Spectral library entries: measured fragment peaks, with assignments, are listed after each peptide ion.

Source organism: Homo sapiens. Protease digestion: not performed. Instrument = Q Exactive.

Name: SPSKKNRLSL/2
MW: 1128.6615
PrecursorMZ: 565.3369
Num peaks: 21
157.097 2 a2
185.092 2 b2
534.318 1
547.817 1
555.826 1
602.362 4 y5
730.456 10 y6
858.550 7 y7
883.548 1
911.555 3
927.568 2 y8-H2O
945.582 15 y8
980.563 2 b9-H2O
998.571 5 b9
1016.584 9
1042.636 9 y9
1084.637 2
1086.641 2
1099.658 2
1111.651 19
1129.668 100 prec
Chance of being right: 0.99